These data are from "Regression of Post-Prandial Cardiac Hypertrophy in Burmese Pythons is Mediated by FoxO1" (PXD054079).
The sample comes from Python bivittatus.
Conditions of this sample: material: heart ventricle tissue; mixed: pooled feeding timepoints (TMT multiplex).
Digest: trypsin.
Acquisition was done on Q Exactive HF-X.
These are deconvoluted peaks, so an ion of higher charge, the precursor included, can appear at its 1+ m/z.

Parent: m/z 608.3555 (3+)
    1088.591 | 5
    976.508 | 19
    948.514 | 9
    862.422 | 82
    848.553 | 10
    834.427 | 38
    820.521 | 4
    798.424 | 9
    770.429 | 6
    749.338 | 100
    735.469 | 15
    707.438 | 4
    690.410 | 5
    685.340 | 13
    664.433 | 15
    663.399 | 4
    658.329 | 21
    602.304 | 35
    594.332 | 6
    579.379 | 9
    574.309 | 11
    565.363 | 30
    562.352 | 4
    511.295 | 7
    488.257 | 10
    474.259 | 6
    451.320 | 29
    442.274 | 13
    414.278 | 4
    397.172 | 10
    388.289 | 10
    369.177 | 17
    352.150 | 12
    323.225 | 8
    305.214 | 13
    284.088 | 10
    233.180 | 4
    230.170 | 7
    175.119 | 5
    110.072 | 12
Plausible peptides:
  [+304.2071]-HC[+57.0215]M[+15.9949]LLLAVNK[+304.2071] [very high]
Modified residues: a TMTpro tag on the N-terminus, carbamidomethylation on C2, oxidation on M3 and a TMTpro tag on K10; Calculated mass: 1822.0454 Da; Precursor error: -0.4 ppm; Matched intensity: 71%; Cleavages seen: 9 of 9; Source protein: Hematopoietic progenitor cell antigen CD34 (CD34, A0A9F2NIE5); Position in protein: 216-225; Protein's organism: Python bivittatus; Neutral mass: 1822.045 Da; Residues whose order the peaks leave open: none
Interpreted peaks:
    1088.591 | 5 = b6
    976.508 | 19 = ?
    948.514 | 9 = ?
    862.422 | 82 = b4
    848.553 | 10 = y5
    834.427 | 38 = a4
    820.521 | 4 = ?
    798.424 | 9 = b4-CH4SO
    770.429 | 6 = ?
    749.338 | 100 = b3
    735.469 | 15 = y4
    707.438 | 4 = ?
    690.410 | 5 = ?
    685.340 | 13 = b3-CH4SO
    664.433 | 15 = y3
    663.399 | 4 = ?
    658.329 | 21 = ?
    602.304 | 35 = b2
    594.332 | 6 = ?
    579.379 | 9 = ?
    574.309 | 11 = a2
    565.363 | 30 = y2
    562.352 | 4 = ?
    511.295 | 7 = ?
    488.257 | 10 = b5(2+)
    474.259 | 6 = ?
    451.320 | 29 = y1
    442.274 | 13 = b1
    414.278 | 4 = a1
    397.172 | 10 = ?
    388.289 | 10 = ?
    369.177 | 17 = ?
    352.150 | 12 = ?
    323.225 | 8 = ?
    305.214 | 13 = tag ion
    284.088 | 10 = ?
    233.180 | 4 = ?
    230.170 | 7 = ?
    175.119 | 5 = ?
    110.072 | 12 = imm. H